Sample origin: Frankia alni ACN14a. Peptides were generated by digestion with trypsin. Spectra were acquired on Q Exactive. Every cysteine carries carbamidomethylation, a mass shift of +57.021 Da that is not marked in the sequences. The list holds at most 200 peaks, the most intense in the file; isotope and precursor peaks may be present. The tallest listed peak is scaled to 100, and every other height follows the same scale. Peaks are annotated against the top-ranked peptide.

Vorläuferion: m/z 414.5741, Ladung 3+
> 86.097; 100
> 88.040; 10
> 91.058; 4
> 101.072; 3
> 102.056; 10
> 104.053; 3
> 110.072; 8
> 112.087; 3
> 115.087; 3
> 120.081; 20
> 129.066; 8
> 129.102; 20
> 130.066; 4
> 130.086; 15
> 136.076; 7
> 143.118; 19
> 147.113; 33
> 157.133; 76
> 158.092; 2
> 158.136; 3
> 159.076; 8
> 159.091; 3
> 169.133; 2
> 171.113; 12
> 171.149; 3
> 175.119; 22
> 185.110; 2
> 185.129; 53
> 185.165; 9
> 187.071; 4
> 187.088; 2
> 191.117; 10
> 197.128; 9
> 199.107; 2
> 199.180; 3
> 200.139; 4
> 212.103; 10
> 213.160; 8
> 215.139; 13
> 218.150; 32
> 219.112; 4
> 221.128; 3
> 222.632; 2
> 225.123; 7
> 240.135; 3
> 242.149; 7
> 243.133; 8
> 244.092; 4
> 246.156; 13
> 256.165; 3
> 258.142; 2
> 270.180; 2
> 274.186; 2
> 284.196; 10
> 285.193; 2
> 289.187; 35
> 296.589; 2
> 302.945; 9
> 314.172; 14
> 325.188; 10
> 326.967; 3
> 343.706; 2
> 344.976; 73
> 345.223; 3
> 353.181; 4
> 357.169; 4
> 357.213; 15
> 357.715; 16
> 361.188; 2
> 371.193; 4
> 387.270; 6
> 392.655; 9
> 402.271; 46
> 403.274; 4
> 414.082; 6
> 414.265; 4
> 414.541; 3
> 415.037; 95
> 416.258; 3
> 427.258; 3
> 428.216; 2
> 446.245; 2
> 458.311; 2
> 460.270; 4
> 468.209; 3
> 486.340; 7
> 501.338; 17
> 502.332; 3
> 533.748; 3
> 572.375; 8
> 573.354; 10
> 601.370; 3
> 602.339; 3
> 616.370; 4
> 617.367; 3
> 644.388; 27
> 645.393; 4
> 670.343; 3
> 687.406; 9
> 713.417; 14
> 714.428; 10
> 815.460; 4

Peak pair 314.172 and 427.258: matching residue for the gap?
A residue mass of 113.084, that of leucine or isoleucine (L/I), matches the observed gap of 113.086.

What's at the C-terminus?
K (lysine).

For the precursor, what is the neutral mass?
A neutral mass of 1240.700 Da follows from (m/z − 1.00728) × 3.

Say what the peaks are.
147.113 (y1 +K), 218.150 (y2 +A), 289.187 (y3 +A), 402.271 (y4 +L), 501.338 (y5 +V), 572.375 (y6 +A), 687.406 (y7 +D), 815.460 (y9 +GA), 185.129 (b2 +AL), 314.172 (b3 +E), 427.258 (b4 +L), 670.343 (b7 +GAD), 129.102 (y1-H2O), 130.086 (y1-NH3), 200.139 (y2-H2O), 157.133 (a2), 101.072 (internal GA-CO), 129.066 (internal GA), 143.118 (internal LG-CO), 159.076 (internal AD-CO), 171.113 (internal LG), 185.165 (internal VL-CO), 187.071 (internal AD), 213.160 (internal VL), 215.139 (internal LE-CO), 225.123 (internal LE-H2O), 242.149 (internal LGA), 243.133 (internal LE), 244.092 (internal GAD), 256.165 (internal LAA), 284.196 (internal AVL), 371.193 (internal ELGA), 86.097 (Imm-L/I), 88.040 (Imm-D), 102.056 (Imm-E), 158.136 (a2 isotope), 403.274 (y4 isotope)

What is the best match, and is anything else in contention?
ALELGADAVLAAK (99%)

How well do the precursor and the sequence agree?
Computed m/z 414.5748, giving -1.8 ppm error.

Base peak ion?
m/z 86.097 is Imm-L/I: the immonium ion of leucine or isoleucine.

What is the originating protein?
Uridylate kinase (pyrH, Q0RBL9), residues 149 to 161.